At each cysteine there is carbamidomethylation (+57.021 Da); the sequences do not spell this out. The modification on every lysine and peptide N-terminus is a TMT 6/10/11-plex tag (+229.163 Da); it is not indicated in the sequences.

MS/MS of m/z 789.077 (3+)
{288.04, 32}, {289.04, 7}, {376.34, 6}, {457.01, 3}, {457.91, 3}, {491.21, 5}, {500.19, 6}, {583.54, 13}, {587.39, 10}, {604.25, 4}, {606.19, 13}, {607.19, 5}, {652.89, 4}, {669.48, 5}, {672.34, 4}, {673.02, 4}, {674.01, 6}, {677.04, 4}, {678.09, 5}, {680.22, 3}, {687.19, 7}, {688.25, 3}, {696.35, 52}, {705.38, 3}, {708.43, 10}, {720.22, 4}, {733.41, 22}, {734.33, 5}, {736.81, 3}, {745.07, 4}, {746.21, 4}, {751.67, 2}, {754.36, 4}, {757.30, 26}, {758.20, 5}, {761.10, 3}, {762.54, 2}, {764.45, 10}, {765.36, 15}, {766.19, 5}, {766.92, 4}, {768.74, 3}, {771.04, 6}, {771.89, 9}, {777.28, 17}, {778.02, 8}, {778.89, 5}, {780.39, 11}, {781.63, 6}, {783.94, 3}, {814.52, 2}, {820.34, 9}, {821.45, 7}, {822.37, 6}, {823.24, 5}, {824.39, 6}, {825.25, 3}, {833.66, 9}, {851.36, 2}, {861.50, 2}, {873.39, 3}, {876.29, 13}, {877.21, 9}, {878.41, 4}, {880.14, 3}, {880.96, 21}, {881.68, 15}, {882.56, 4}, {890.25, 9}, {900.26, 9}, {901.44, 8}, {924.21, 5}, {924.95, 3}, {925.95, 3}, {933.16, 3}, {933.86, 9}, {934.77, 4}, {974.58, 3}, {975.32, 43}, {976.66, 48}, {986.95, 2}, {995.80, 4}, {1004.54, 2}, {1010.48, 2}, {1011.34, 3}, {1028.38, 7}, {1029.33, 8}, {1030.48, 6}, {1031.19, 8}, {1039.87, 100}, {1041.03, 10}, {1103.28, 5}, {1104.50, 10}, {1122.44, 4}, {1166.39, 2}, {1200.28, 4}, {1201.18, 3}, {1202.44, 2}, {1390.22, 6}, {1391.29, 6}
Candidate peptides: {"CTDNGVVPQHQLSISPDIR": "very high"}
Elemental formula: C97[13C]4H166N29[15N]O33S
Intensity explained: 47%
Cleavages seen: 13 of 18
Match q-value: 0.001
Protein match: Adenylate cyclase type 9 (Adcy9, P51830)
Position in protein: 1245-1263
Taxon: Mus musculus
Peaks accounted for: 288.04 = y2 +IR, 500.19 = y4 +PD, 900.26 = y8, 1028.38 = y9 +Q, 583.54 = y10++ +H, 696.35 = y12++ +PQ, 491.21 = b2 +CT, 606.19 = b3 +D, 720.22 = b4 +N, 777.28 = b5 +G, 876.29 = b6 +V, 975.32 = b7 +V, 733.41 = b11++, 833.66 = b13++ +LS, 890.25 = b14++ +I, 933.86 = b15++ +S, 1039.87 = b17++ +PD, 587.39 = y5 or y16+++, 880.96 = b14-H2O++ or y16++, 607.19 = b3 isotope, 877.21 = b6 isotope

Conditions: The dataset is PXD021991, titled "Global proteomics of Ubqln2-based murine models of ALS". Species listed for the study: Homo sapiens and Mus musculus. Sample conditions: material: hippocampus; tmt channels: Ubqln2 knockout and wild type littermates mixed; method: TMT10-plex SPS-MS3, Orbitrap Fusion; fraction: 12. The digest was prepared with trypsin. Fragmentation used: CID. Low-resolution MS/MS; allow 0.5 m/z on fragment masses.